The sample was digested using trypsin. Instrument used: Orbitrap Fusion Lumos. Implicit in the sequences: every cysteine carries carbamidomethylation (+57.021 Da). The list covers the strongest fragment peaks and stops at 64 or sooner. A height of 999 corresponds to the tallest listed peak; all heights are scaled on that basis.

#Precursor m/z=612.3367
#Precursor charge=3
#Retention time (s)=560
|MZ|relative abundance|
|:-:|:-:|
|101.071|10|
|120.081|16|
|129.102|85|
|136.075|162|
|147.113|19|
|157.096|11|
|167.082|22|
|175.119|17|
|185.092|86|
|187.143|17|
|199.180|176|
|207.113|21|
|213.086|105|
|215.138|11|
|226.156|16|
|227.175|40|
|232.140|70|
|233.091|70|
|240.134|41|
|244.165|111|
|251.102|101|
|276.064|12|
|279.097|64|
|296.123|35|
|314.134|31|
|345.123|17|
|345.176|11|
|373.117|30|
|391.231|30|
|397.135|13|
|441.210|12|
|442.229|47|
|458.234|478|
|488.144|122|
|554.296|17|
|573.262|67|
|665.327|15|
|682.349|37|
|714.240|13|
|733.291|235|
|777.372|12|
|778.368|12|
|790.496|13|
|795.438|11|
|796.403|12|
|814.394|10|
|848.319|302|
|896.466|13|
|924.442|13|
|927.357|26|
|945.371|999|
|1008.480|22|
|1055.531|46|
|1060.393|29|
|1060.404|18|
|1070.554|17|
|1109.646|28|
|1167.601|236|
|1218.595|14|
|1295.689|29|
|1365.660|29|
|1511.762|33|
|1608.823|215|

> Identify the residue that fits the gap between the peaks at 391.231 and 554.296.
Between the peaks lies a gap of 163.065, matching tyrosine (Y), for which the residue mass is 163.063.

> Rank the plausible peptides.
{"IIPSEKPSSTLQYFPK": 0.99}

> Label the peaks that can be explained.
101.071 [immonium Q], 120.081 [immonium F], 129.102 [y1-H2O], 136.075 [immonium Y], 147.113 [y1], 199.180 [a2], 226.156 [y2-H2O], 227.175 [b2], 244.165 [y2], 296.123 [internal PSE-H2O], 314.134 [internal PSE], 345.176 [internal SEK], 391.231 [y3], 442.229 [internal PSEK], 554.296 [y4], 665.327 [y5-NH3], 682.349 [y5], 795.438 [y6], 796.403 [y14-NH3 2+], 1070.554 [y9], 1167.601 [y10], 1295.689 [y11], 1511.762 [y13], 1608.823 [y14]